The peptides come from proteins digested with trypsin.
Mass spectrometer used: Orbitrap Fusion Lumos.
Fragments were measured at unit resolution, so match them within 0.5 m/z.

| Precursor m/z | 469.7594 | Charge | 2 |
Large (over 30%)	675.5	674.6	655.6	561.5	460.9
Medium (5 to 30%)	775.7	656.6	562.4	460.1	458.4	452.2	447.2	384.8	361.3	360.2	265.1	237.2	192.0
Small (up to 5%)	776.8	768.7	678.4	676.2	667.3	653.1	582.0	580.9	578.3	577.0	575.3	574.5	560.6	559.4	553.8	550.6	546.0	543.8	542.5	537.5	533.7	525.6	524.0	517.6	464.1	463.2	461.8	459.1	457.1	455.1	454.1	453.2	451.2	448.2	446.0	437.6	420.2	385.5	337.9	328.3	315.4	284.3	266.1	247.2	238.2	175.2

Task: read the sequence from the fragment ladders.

The uncharged mass of the precursor at m/z 469.7594 (2+) is 937.504 Da.

y series, reading in from the C-terminus, initial value water plus a proton (19.018):
y1 175.2: +156.2 = R
y 561.5: +386.3 = a gap that this step does not resolve
y 674.6: +113.1 = L/I
y 775.7: +101.1 = T
From the end of the y ladder to the whole peptide (MH+): 162.8 = Y

From the N-terminus, the b series, with one proton (1.007) as its origin:
b2 265.1: +264.1 = a gap consistent with T + Y
b 578.3: +313.2 = a gap that this step does not resolve
End of the b ladder to MH+ - H2O: 342.2 = a gap consistent with R + W

Given the precursor mass, the b ion at 578.3 and the y ion at 561.5 break bonds that are 200.3 apart: a gap consistent with A + E, or C + P, or L/I + S, or T + V
Given the precursor mass, the b ion at 578.3 and the y ion at 175.2 break bonds that are 186.0 apart: W

What the steps support is YTL(200.3 Da)WR; they leave the rest open. I and L are not distinguished.

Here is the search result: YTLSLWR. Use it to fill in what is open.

- SL: calculated 200.116, observed 200.3
The peptide's calculated mass is 937.502 Da.

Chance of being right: 99%
Labelled peaks: y5 = 674.6, p-H2O++ = 460.9, y4 = 561.5, y5 13C = 675.5, b2 = 265.1, b3-H2O = 360.2, a2 = 237.2, y6 = 775.7, y4 13C = 562.4, b5 = 578.3, y6 13C = 776.8, b2-H2O = 247.2, y1 = 175.2